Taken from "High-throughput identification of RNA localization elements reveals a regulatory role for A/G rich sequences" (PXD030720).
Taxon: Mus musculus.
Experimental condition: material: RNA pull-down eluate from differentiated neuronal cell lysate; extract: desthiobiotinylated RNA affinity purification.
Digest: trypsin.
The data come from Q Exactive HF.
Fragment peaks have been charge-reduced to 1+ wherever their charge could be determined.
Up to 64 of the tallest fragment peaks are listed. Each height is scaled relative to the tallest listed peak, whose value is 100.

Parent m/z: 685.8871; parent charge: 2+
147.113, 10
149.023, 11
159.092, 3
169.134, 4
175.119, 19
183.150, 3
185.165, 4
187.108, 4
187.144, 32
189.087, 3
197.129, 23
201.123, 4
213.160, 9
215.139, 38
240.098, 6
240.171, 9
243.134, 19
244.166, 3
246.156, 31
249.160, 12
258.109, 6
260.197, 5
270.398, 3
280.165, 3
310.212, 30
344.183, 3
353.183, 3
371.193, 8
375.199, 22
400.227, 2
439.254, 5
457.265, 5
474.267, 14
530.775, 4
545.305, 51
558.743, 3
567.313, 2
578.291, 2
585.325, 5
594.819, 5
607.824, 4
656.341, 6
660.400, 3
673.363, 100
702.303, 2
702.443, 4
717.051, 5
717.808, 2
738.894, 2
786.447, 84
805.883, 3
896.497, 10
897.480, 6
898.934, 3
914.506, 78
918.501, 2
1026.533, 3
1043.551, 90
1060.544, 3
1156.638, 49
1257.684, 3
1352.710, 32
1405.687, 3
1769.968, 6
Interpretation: LTLEQLQAVEAR, 0.99
Formula: C59H103N17O20 | Calculated mass: 1369.7565 Da | Cleavages seen: 11 of 11 | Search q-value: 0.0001 | Source protein: U8 snoRNA-decapping enzyme (Nudt16, Q6P3D0) | Location: 115-126 | Organism: Mus musculus
Ion assignments: 673.363 [y6], 1043.551 [y9], 786.447 [y7], 914.506 [y8], 545.305 [y5], 1156.638 [y10], 215.139 [b2], 187.144 [a2], 246.156 [y2], 310.212 [b3-H2O], 197.129 [b2-H2O], 375.199 [y3], 243.134 [LE internal], 175.119 [y1], 474.267 [y4], 896.497 [y8-H2O], 371.193 [LEQ internal], 240.098 [EQ-H2O internal], 897.480 [y8-NH3], 656.341 [y6-NH3], 258.109 [EQ internal], 585.325 [b5], 439.254 [b4-H2O], 457.265 [b4], 344.183 [TLE internal], 353.183 [LEQ-H2O internal], 1257.684 [y11], 567.313 [b5-H2O]